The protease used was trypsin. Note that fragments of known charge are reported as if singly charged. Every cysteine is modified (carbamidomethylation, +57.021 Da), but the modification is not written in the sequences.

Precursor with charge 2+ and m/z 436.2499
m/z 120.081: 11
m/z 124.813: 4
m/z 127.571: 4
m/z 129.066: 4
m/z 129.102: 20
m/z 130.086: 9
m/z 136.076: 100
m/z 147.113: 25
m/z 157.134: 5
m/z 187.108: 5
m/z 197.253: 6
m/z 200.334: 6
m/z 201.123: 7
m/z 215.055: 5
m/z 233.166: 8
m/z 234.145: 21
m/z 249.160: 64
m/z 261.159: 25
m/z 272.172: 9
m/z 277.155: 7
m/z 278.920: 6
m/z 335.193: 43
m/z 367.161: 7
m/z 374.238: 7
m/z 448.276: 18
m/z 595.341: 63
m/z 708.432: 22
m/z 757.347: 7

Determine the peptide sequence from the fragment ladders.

Neutral mass 870.485 Da (precursor m/z 436.2499, 2+).

y series | from C-terminus | start H2O + H+ (19.018):
y1 147.113: +128.095 = K
y2 234.145: +87.032 = S
y3 335.193: +101.048 = T
y4 448.276: +113.083 = L/I
y5 595.341: +147.065 = F
y6 708.432: +113.091 = L/I
From the final y ion to the whole peptide (MH+): 163.06 = Y

The peptide assignment is YLFLTSK, for which the calculated mass is 870.485 Da. The mass differences alone cannot distinguish L from I.

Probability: 99%
Fragment ions: 136.076 imm Y, 249.160 a2, 595.341 y5, 335.193 y3, 261.159 LF internal, 147.113 y1, 708.432 y6, 234.145 y2, 129.102 y1-18, 448.276 y4, 120.081 imm F, 130.086 y1-17, 233.166 LF-28 internal, 277.155 b2